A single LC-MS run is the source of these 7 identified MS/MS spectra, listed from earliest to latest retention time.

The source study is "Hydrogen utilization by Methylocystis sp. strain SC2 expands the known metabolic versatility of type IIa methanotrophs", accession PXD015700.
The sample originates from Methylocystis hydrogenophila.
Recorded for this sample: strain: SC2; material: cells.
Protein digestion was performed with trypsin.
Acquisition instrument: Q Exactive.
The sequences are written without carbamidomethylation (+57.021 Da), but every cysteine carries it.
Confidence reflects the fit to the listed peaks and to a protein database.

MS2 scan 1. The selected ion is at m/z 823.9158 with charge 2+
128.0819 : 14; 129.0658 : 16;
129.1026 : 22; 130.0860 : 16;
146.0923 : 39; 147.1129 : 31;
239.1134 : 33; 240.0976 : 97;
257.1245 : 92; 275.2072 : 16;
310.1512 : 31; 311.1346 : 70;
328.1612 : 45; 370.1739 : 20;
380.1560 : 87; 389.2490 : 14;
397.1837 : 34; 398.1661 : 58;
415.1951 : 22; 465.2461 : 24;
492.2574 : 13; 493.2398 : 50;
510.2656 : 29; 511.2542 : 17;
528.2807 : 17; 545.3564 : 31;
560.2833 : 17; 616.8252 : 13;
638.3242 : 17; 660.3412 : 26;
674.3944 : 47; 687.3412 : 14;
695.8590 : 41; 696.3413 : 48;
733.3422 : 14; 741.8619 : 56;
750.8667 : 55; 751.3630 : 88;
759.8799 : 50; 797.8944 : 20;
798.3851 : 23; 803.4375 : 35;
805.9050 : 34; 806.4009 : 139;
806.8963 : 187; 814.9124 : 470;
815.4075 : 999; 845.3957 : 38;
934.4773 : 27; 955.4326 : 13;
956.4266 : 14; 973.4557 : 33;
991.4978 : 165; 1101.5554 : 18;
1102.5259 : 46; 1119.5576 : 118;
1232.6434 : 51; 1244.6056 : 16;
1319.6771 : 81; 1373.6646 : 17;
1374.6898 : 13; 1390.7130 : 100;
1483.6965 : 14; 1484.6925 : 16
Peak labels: 129.1026 (y(1)-H2O+); 130.0860 (y(1)-NH3+); 147.1129 (y(1)+); 239.1134 (b(2)-H2O+); 240.0976 (b(2)-NH3+); 257.1245 (b(2)+); 275.2072 (y(2)+); 310.1512 (b(3)-H2O+); 311.1346 (b(3)-NH3+); 328.1612 (b(3)+); 389.2490 (y(3)+); 397.1837 (b(4)-H2O+); 398.1661 (b(4)-NH3+); 415.1951 (b(4)+); 510.2656 (b(5)-H2O+); 511.2542 (b(5)-NH3+); 528.2807 (b(5)+); 545.3564 (y(4)+); 560.2833 (y(9)++); 616.8252 (y(10)++); 638.3242 (b(6)-H2O+); 660.3412 (y(11)++); 674.3944 (y(5)+); 687.3412 (y(12)-NH3++); 695.8590 (y(12)++); 741.8619 (b(13)-H2O++); 750.8667 (b(13)++); 751.3630 (b(13)++ 13C); 803.4375 (y(6)+); 814.9124 (p-H2O++); 815.4075 (p-NH3++); 934.4773 (y(7)+); 955.4326 (b(9)-H2O+); 991.4978 (y(8)+); 1101.5554 (y(9)-H2O+); 1102.5259 (y(9)-NH3+); 1119.5576 (y(9)+); 1232.6434 (y(10)+); 1319.6771 (y(11)+); 1390.7130 (y(12)+); 1483.6965 (b(13)-NH3+); 1484.6925 (b(13)-NH3+ 13C)
Top candidate: QQASIQGMEERNKK
Assignment confidence: 99%
Explained intensity: 78%
Cleavages seen: 12 of 13

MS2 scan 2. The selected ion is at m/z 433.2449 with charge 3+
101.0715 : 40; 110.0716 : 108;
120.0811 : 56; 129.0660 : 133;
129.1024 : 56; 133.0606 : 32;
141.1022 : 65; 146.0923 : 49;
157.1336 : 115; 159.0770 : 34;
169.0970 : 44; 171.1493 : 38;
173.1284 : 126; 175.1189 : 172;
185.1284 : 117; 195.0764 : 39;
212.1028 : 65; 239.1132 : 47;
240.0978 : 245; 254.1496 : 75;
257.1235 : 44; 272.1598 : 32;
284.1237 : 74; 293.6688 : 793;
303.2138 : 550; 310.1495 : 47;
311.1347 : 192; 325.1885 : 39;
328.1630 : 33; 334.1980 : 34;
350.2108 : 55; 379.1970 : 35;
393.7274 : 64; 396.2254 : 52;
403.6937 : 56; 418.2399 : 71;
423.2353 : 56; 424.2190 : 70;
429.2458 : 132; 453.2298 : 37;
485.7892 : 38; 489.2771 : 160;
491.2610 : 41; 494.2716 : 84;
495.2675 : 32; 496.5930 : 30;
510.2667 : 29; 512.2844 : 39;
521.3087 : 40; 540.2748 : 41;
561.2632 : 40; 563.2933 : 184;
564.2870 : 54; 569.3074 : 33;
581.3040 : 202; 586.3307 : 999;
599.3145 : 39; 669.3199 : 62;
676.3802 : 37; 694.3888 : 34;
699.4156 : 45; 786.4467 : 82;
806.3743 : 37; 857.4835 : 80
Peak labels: 101.0715 (a(1)+); 141.1022 (internal-PA-CO); 157.1336 (internal-AL-CO); 159.0770 (internal-AS); 169.0970 (internal-PA); 175.1189 (y(1)+); 185.1284 (internal-AL); 239.1132 (b(2)-H2O+); 240.0978 (b(2)-NH3+); 254.1496 (internal-LAS-H2O); 257.1235 (b(2)+); 272.1598 (internal-LAS); 284.1237 (internal-PAD); 293.6688 (y(5)++); 303.2138 (y(2)+); 310.1495 (b(3)-H2O+); 311.1347 (b(3)-NH3+); 328.1630 (b(3)+); 350.2108 (y(6)++); 393.7274 (y(7)++); 418.2399 (y(3)+); 423.2353 (b(4)-H2O+); 424.2190 (b(4)-NH3+); 429.2458 (y(8)++); 485.7892 (y(9)++); 489.2771 (y(4)+); 494.2716 (b(5)-H2O+); 512.2844 (b(5)+); 521.3087 (y(10)++); 569.3074 (y(5)-NH3+); 581.3040 (b(6)-H2O+); 586.3307 (y(5)+); 599.3145 (b(6)+); 694.3888 (b(7)-H2O+); 699.4156 (y(6)+); 786.4467 (y(7)+); 857.4835 (y(8)+)
Top candidate: QQALASLPADKR
Assignment confidence: 99%
Explained intensity: 77%
Cleavages seen: 10 of 11

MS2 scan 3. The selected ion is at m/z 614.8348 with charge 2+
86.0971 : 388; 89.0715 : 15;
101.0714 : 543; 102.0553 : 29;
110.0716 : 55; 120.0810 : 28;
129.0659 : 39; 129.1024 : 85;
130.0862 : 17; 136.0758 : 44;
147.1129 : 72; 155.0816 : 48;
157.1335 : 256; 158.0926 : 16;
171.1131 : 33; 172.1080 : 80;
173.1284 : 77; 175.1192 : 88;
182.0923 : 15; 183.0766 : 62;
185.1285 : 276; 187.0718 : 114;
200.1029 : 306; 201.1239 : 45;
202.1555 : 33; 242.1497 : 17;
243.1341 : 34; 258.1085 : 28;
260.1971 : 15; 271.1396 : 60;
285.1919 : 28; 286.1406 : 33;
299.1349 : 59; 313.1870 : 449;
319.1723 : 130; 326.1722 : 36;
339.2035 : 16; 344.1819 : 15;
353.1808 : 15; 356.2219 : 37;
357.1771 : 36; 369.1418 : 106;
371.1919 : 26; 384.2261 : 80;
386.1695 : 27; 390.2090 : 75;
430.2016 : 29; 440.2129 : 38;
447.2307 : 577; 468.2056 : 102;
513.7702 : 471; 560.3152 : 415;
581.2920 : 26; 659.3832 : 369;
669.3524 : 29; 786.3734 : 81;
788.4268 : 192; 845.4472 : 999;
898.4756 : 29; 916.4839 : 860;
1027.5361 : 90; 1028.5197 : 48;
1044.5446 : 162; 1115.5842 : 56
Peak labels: 86.0971 (imm. L/I); 101.0714 (imm. Q); 102.0553 (imm. E); 129.0659 (internal-AG); 157.1335 (a(2)+); 158.0926 (y(1)-NH3+); 171.1131 (internal-LG); 172.1080 (internal-AQ-CO); 175.1192 (y(1)+); 185.1285 (b(2)+); 187.0718 (internal-GE); 200.1029 (internal-AQ); 242.1497 (internal-LGA); 258.1085 (internal-AGE); 271.1396 (internal-AQA); 285.1919 (a(3)+); 286.1406 (internal-GEV); 313.1870 (b(3)+); 319.1723 (y(3)+); 357.1771 (internal-AGEV); 384.2261 (b(4)+); 386.1695 (internal-QAGE); 390.2090 (y(4)+); 430.2016 (y(5)-NH3+); 447.2307 (y(5)+); 513.7702 (y(11)-H2O++); 560.3152 (y(6)+); 659.3832 (y(7)+); 669.3524 (b(7)+); 788.4268 (y(8)+); 845.4472 (y(9)+); 898.4756 (y(10)-H2O+); 916.4839 (y(10)+); 1044.5446 (y(11)+); 1115.5842 (y(12)+)
Top candidate: LAQAGEVLGAGSR
Assignment confidence: 99%
Explained intensity: 84%
Cleavages seen: 11 of 12

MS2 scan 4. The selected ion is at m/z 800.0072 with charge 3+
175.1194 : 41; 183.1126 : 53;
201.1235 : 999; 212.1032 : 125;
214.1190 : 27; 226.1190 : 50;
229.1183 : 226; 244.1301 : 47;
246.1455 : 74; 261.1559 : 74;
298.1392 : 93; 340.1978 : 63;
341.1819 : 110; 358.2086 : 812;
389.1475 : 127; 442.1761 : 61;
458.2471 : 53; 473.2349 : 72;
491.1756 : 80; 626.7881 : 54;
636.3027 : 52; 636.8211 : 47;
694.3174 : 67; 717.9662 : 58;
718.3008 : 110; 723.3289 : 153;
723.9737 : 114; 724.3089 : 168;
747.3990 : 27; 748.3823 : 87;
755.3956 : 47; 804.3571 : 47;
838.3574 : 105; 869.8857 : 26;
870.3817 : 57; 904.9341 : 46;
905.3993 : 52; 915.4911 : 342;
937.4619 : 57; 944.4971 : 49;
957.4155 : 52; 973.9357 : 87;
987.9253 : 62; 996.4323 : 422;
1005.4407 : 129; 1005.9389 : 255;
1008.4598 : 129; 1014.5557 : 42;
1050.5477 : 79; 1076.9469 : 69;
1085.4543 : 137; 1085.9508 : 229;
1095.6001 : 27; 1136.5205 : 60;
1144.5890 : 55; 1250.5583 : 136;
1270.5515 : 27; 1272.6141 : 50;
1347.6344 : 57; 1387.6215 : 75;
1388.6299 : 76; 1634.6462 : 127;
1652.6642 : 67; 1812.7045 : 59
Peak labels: 201.1235 (a(2)+); 212.1032 (internal-PN); 229.1183 (b(2)+); 244.1301 (y(2)-NH3+); 261.1559 (y(2)+); 340.1978 (y(3)-H2O+); 341.1819 (y(3)-NH3+); 358.2086 (y(3)+); 389.1475 (b(3)+); 473.2349 (y(4)+); 636.3027 (y(5)+); 694.3174 (y(12)++); 723.3289 (y(6)+); 723.9737 (y(19)+++); 724.3089 (y(19)+++ 13C); 804.3571 (y(14)++); 838.3574 (y(7)+); 996.4323 (y(18)-H2O++); 1005.4407 (y(18)++); 1005.9389 (y(18)++ 13C); 1008.4598 (y(9)+); 1076.9469 (y(19)-NH3++); 1085.4543 (y(19)++); 1085.9508 (y(19)++ 13C); 1136.5205 (y(10)+); 1250.5583 (y(11)+); 1387.6215 (y(12)+); 1388.6299 (y(12)+ 13C)
Top candidate: DICPSAM[Oxidation]GYHNQGLDSYDPNK
Assignment confidence: 95%
Explained intensity: 68%
Cleavages seen: 13 of 20

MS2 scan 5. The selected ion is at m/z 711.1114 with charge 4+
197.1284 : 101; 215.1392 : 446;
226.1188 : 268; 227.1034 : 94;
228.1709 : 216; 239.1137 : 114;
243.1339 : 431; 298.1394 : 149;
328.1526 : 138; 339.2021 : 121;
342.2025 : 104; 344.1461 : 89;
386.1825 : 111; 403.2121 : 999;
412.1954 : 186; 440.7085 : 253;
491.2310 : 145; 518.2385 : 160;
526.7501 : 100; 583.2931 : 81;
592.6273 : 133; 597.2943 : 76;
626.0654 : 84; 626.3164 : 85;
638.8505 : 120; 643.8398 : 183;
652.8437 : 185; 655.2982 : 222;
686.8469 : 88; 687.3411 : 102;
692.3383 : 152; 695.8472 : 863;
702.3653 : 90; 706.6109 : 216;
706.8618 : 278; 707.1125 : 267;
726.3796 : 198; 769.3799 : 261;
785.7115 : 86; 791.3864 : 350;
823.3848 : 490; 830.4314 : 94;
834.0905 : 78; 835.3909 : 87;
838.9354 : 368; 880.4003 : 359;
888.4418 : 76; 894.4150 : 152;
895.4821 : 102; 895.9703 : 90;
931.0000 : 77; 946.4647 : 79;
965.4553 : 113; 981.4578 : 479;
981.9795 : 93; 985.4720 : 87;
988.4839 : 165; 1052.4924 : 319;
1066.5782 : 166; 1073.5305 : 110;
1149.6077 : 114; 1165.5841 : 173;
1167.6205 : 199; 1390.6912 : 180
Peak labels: 215.1392 (a(2)+); 226.1188 (internal-PQ); 227.1034 (internal-PE); 228.1709 (internal-VK); 239.1137 (internal-TH); 243.1339 (b(2)+); 298.1394 (internal-PEA); 328.1526 (y(5)++); 339.2021 (internal-PQI); 342.2025 (b(3)+); 386.1825 (y(3)-NH3+); 403.2121 (y(3)+); 412.1954 (y(7)++); 440.7085 (y(8)++); 491.2310 (y(9)++); 518.2385 (y(4)+); 526.7501 (y(10)++); 583.2931 (y(11)++); 592.6273 (y(16)+++); 643.8398 (b(12)-H2O++); 652.8437 (b(12)++); 655.2982 (y(5)+); 686.8469 (y(13)-H2O++); 687.3411 (y(13)-NH3++); 692.3383 (y(19)+++); 695.8472 (y(13)++); 706.6109 (p-H2O++++); 706.8618 (p-NH3++++); 707.1125 (p-NH3++++ 13C); 726.3796 (b(13)++); 769.3799 (y(14)++); 791.3864 (y(22)+++); 823.3848 (y(7)+); 834.0905 (y(23)+++); 838.9354 (b(15)++); 880.4003 (y(8)+); 888.4418 (y(16)++); 895.4821 (b(16)++); 931.0000 (b(17)++); 981.4578 (y(9)+); 1052.4924 (y(10)+); 1066.5782 (b(10)+); 1073.5305 (y(20)++); 1149.6077 (b(11)-H2O+); 1165.5841 (y(11)+); 1167.6205 (b(11)+); 1390.6912 (y(13)+)
Top candidate: EIVKPEALADTHFPQIATGPAHDPMR
Assignment confidence: 99%
Explained intensity: 87%
Cleavages seen: 17 of 25

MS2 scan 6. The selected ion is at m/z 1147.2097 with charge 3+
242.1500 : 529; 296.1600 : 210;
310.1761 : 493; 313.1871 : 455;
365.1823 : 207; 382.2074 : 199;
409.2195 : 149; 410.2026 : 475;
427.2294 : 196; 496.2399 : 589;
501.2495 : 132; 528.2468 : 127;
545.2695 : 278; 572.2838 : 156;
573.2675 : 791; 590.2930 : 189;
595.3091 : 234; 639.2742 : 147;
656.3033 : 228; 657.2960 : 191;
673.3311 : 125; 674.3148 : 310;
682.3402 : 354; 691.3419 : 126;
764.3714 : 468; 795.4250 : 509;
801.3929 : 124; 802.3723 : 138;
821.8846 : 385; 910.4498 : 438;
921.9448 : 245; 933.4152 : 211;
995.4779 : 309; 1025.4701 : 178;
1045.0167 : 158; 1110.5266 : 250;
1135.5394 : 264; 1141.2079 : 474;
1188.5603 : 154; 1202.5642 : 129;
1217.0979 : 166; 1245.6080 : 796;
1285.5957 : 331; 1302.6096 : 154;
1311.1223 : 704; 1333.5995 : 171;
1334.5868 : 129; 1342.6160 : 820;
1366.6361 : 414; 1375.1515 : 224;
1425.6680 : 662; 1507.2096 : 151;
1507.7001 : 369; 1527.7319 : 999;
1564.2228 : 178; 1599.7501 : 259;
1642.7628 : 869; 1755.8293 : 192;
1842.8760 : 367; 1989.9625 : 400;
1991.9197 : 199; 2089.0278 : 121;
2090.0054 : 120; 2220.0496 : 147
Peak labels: 242.1500 (b(2)+); 296.1600 (b(3)-NH3+); 310.1761 (y(2)+); 313.1871 (b(3)+); 409.2195 (b(4)-H2O+); 410.2026 (b(4)-NH3+); 427.2294 (b(4)+); 496.2399 (y(4)+); 572.2838 (b(5)-H2O+); 573.2675 (b(5)-NH3+); 590.2930 (b(5)+); 595.3091 (y(5)+); 673.3311 (b(6)-H2O+); 674.3148 (b(6)-NH3+); 682.3402 (y(6)+); 691.3419 (b(6)+); 764.3714 (y(14)++); 795.4250 (y(7)+); 801.3929 (b(7)-H2O+); 802.3723 (b(7)-NH3+); 821.8846 (y(15)++); 910.4498 (y(8)+); 921.9448 (y(17)++); 933.4152 (b(8)-NH3+); 995.4779 (y(18)++); 1025.4701 (y(9)+); 1045.0167 (y(19)++); 1110.5266 (y(20)++); 1141.2079 (p-H2O+++); 1202.5642 (b(12)-H2O+); 1217.0979 (y(23)++); 1245.6080 (y(24)++); 1285.5957 (y(11)+); 1302.6096 (y(25)-NH3++); 1311.1223 (y(25)++); 1333.5995 (b(13)-H2O+); 1334.5868 (b(13)-NH3+); 1342.6160 (y(12)+); 1366.6361 (y(26)-NH3++); 1375.1515 (y(26)++); 1425.6680 (y(27)++); 1507.2096 (y(28)++); 1507.7001 (y(28)++ 13C); 1527.7319 (y(14)+); 1564.2228 (y(29)++); 1599.7501 (y(30)++); 1642.7628 (y(15)+); 1755.8293 (y(16)+); 1842.8760 (y(17)+); 1989.9625 (y(18)+); 2089.0278 (y(19)+); 2220.0496 (y(20)+)
Top candidate: QLANYTQMGGGVMVFSLDGKGPYDDLSVGEYK
Assignment confidence: 99%
Explained intensity: 89%
Cleavages seen: 24 of 31

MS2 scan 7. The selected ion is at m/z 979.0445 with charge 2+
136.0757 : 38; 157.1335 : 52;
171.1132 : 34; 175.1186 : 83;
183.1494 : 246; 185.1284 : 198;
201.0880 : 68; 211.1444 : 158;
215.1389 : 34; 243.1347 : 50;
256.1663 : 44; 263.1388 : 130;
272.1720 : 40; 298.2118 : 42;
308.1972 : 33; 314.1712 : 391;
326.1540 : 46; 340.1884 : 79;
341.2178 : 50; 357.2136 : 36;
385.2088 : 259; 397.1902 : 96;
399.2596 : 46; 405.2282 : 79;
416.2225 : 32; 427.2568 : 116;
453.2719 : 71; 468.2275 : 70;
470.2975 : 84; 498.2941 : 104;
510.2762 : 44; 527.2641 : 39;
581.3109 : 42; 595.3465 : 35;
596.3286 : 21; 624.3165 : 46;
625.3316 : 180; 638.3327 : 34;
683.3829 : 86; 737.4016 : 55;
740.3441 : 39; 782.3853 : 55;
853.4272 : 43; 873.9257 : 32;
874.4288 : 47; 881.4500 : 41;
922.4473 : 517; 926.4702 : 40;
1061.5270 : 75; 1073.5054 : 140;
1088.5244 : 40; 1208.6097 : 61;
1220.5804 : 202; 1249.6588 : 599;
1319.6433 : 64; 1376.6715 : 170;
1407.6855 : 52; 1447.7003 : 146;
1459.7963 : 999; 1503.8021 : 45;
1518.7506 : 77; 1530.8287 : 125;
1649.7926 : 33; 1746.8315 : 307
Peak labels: 157.1335 (a(2)+); 175.1186 (y(1)+); 183.1494 (internal-PI-CO); 185.1284 (b(2)+); 201.0880 (internal-AE); 211.1444 (internal-PI); 215.1389 (internal-TL); 243.1347 (internal-EL); 272.1720 (y(2)+); 308.1972 (internal-PIP); 314.1712 (b(3)+); 385.2088 (internal-AELA); 399.2596 (a(4)+); 427.2568 (b(4)+); 470.2975 (a(5)+); 498.2941 (b(5)+); 595.3465 (b(6)+); 625.3316 (y(11)++); 782.3853 (y(6)+); 881.4500 (y(7)+); 1249.6588 (y(11)+); 1459.7963 (y(13)+); 1530.8287 (y(14)+)
Top candidate: LAELAPIPGTLVFFESPR
Assignment confidence: 99%
Explained intensity: 54%
Cleavages seen: 10 of 17